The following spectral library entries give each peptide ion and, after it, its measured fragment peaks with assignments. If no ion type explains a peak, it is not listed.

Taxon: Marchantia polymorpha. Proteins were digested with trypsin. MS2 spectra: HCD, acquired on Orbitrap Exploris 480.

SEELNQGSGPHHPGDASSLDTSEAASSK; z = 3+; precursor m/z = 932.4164
129.102, 100 [y1-H2O] | 147.113, 117 [y1] | 189.087, 497 [a2]
217.081, 1000 [b2] | 234.144, 168 [y2] | 321.177, 314 [y3]
346.123, 944 [b3] | 392.212, 196 [y4] | 459.208, 146 [b4]
463.250, 161 [y5] | 573.250, 208 [b5] | 679.322, 119 [y7]
684.281, 99 [b6-NH3] | 701.308, 132 [b6] | 761.845, 229 [y16(2+)]
780.374, 296 [y8] | 830.372, 87 [y17(2+)] | 895.398, 301 [y9]
947.428, 100 [y19(2+)] | 1008.485, 112 [y10] | 1019.468, 126 [y21(2+)]
1039.465, 94 [y22-NH3(2+)] | 1047.968, 503 [y22(2+)] | 1095.513, 126 [y11]
1103.488, 284 [y23-NH3(2+)] | 1111.999, 92 [y23(2+)] | 1160.006, 83 [y24-H2O(2+)]
1169.018, 378 [y24(2+)] | 1225.553, 110 [y25(2+)] | 1226.059, 229 [y25(2+)+i]
1425.631, 97 [y15] | 1504.661, 91 [y16-H2O] | 1522.683, 621 [y16]
1659.750, 86 [y17]
Reliability: high

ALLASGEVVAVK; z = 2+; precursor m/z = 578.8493
129.102, 68 [y1-H2O] | 130.086, 49 [y1-NH3] | 143.118, 14 [int(VA-CO)]
145.060, 15 [int(SG)] | 147.113, 128 [y1] | 157.133, 1000 [a2]
159.076, 28 [int(AS)] | 171.112, 19 [int(VA)] | 185.128, 947 [b2]
187.071, 24 [int(GE)] | 199.180, 66 [int(LL-CO)] | 201.123, 25 [int(EV-CO)]
227.175, 41 [int(LL)] | 229.118, 17 [int(EV)] | 246.181, 67 [y2]
254.149, 16 [int(LAS-H2O)] | 270.181, 29 [int(VVA)] | 272.160, 28 [int(LAS)]
274.103, 58 [int(SGE)] | 286.139, 54 [int(GEV)] | 298.212, 272 [b3]
317.218, 178 [y3] | 329.182, 16 [int(LASG)] | 341.255, 19 [a4]
345.140, 47 [int(ASGE)] | 369.249, 46 [b4] | 373.171, 91 [int(SGEV)]
385.208, 28 [int(GEVV)] | 385.724, 14 [y8-H2O(2+)] | 416.286, 141 [y4]
421.242, 17 [y9-H2O(2+)] | 477.784, 35 [y10-H2O(2+)] | 515.354, 79 [y5]
642.343, 52 [b7] | 644.396, 31 [y6] | 701.418, 212 [y7]
770.440, 17 [y8-H2O] | 788.450, 638 [y8] | 841.474, 39 [y9-H2O]
859.487, 650 [y9] | 954.559, 15 [y10-H2O] | 972.570, 316 [y10]
Reliability: high

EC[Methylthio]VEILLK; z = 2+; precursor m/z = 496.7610
129.102, 517 [y1-H2O] | 130.086, 704 [y1-NH3] | 147.113, 1000 [y1]
199.182, 293 [int(IL-CO)] | 227.175, 446 [int(IL)] | 229.118, 506 [int(VE)]
251.052, 515 [a2] | 260.197, 967 [y2] | 261.036, 229 [b2-H2O]
279.047, 348 [b2] | 342.204, 291 [int(VEI)] | 356.217, 356 [int(EIL)]
373.280, 758 [y3] | 455.285, 326 [int(VEIL)] | 486.364, 488 [y4]
489.145, 357 [b4-H2O] | 615.406, 861 [y5] | 714.475, 432 [y6]
Reliability: high

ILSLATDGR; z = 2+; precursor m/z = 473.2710
157.108, 10 [y1-H2O] | 157.133, 15 [int(LA-CO)] | 158.092, 37 [y1-NH3]
173.092, 13 [int(AT)] | 173.128, 103 [int(LS-CO)] | 175.119, 63 [y1]
185.128, 13 [int(LA)] | 199.180, 497 [a2] | 201.123, 123 [int(LS)]
215.113, 19 [y2-NH3] | 227.175, 160 [b2] | 232.140, 290 [y2]
272.160, 23 [int(SLA)] | 274.103, 18 [int(TDG)] | 296.196, 82 [b3-H2O]
314.206, 53 [b3] | 330.142, 12 [y3-NH3] | 347.167, 21 [y3]
431.188, 20 [y4-NH3] | 448.214, 77 [y4] | 501.240, 10 [y5-H2O]
502.226, 17 [y5-NH3] | 519.251, 265 [y5] | 632.335, 151 [y6]
701.356, 49 [y7-H2O] | 719.367, 1000 [y7] | 814.439, 25 [y8-H2O]
832.451, 182 [y8]
Reliability: high

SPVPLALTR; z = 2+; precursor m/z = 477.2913
157.097, 227 [a2] | 158.092, 11 [y1-NH3] | 169.133, 54 [int(PV-CO)]
175.119, 81 [y1] | 183.149, 72 [int(PL-CO)] | 185.092, 375 [b2]
197.128, 25 [int(PV)] | 211.144, 46 [int(PL)] | 259.140, 18 [y2-NH3]
266.150, 29 [b3-H2O] | 276.167, 15 [y2] | 282.181, 55 [int(PLA)]
284.160, 71 [b3] | 335.715, 130 [y6(2+)] | 372.223, 10 [y3-NH3]
389.250, 24 [y3] | 395.264, 18 [int(PLAL)] | 460.287, 129 [y4]
573.371, 99 [y5] | 652.412, 19 [y6-H2O] | 653.397, 40 [y6-NH3]
670.424, 1000 [y6] | 769.492, 115 [y7]
Reliability: high

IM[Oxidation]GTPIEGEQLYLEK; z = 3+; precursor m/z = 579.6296
129.102, 842 [y1-H2O] | 130.086, 502 [y1-NH3] | 136.075, 1000 [Imm-Y]
147.113, 803 [y1] | 197.129, 164 [b2-CH4SO] | 258.145, 347 [y2-H2O]
261.126, 230 [b2] | 276.154, 410 [y2] | 306.111, 119 [int(M[Oxidation]GT)]
315.129, 125 [int(GEQ)] | 340.187, 132 [int(PIE)] | 388.220, 110 [y6-H2O(2+)]
389.239, 441 [y3] | 401.183, 112 [b4-H2O] | 419.194, 797 [b4]
428.213, 111 [int(GEQL)] | 498.239, 231 [b5-H2O] | 516.248, 334 [b5]
552.302, 487 [y4] | 611.321, 128 [y10(2+)] | 629.330, 315 [b6]
665.386, 336 [y5] | 776.420, 138 [y6-NH3] | 793.446, 291 [y6]
815.395, 129 [b8] | 979.506, 326 [y8] | 1108.540, 138 [y9]
Reliability: high